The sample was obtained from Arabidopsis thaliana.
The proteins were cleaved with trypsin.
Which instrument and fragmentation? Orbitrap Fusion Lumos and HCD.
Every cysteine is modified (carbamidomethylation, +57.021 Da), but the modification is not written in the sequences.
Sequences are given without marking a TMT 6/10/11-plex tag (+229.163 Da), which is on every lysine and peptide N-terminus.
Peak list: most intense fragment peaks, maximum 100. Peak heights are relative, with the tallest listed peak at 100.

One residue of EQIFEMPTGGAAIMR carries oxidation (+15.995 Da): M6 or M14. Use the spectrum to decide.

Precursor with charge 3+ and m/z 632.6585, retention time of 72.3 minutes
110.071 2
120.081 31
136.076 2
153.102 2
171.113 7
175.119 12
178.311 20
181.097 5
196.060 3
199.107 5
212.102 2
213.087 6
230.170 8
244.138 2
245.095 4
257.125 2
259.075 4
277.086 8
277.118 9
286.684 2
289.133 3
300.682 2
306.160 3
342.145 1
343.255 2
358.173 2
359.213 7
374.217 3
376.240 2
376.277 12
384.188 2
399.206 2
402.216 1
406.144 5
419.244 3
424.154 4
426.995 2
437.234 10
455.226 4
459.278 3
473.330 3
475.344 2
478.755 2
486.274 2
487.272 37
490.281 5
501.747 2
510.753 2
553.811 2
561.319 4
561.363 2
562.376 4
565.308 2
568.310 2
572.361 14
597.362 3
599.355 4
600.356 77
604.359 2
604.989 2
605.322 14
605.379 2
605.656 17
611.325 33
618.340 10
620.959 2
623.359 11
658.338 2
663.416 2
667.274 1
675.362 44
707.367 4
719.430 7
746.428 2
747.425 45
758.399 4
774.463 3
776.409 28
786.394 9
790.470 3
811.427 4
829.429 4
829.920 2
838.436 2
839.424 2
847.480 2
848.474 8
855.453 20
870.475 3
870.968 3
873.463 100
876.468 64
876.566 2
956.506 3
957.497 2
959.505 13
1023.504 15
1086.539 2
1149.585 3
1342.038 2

Localization to M6 is in line with y7 at 675.362, y8 at 776.409 and y9 at 873.463; localization to M14 is not. The modification resides on M6; written in full, EQIFEM(ox)PTGGAAIMR.

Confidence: 99%
Peak labels:
175.119	y1
306.160	y2
419.244	y3
490.281	y4
561.319	y5
618.340	y6
675.362	y7
776.409	y8
873.463	y9
437.234	y9^2
510.753	y10^2
359.213	b1
487.272	b2
600.356	b3
747.425	b4
876.468	b5
1023.504	b6
289.133	y2-NH3
402.216	y3-NH3
658.338	y7-NH3
758.399	y8-H2O
855.453	y9-H2O
956.506	y10-CH4SO
478.755	y10-CH4SO^2
501.747	y10-H2O^2
959.505	b6-CH4SO
459.278	a2
572.361	a3
719.430	a4
848.474	a5
611.325	precursor-CH4SO^3
171.113	internal-PT-CO
181.097	internal-PT-H2O
199.107	internal-PT
245.095	internal-M(ox)P
257.125	internal-GGAA
259.075	internal-EM(ox)-H2O
277.086	internal-EM(ox)
277.118	internal-FE
384.188	internal-PTGGA
406.144	internal-FEM(ox)-H2O
424.154	internal-FEM(ox)
455.226	internal-PTGGAA
120.081	immonium F
230.170	tag ion